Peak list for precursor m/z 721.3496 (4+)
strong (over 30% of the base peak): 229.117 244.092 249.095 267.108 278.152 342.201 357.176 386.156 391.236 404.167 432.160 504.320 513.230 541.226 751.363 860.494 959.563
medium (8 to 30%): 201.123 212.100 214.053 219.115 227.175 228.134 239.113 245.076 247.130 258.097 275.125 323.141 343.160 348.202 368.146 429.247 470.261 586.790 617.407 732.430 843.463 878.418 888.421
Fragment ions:
y2: 278.152
y3: 391.236
y4: 504.320
y5: 617.407
y6: 732.430
y7: 860.494
y8: 959.563
b2: 267.108
b3: 404.167
b4: 541.226
b6: 751.363
b7: 888.421
b10 2+: 586.790
y7-NH3: 843.463
b2-H2O: 249.095
b3-H2O: 386.156
a2: 239.113
a4: 513.230
int DI-CO: 201.123
int IL: 227.175
int QV: 228.134
int DI: 229.117
int QD: 244.092
int DE: 245.076
int HH-CO: 247.130
int HH: 275.125
int DIL: 342.201
int VQD: 343.160
int HPL: 348.202
int QDI: 357.176
int QDIL: 470.261
Shortlist:
1. HEHHPLHGQVMDEQTM(ox)VQDILLMK [likely]
2. HEHHPLHGQVM(ox)DEQTMVQDILLMK [unlikely]
Positional isomers that this scan does not fully resolve.

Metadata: Proteins were proteolysed with trypsin. Ions fragmented via HCD.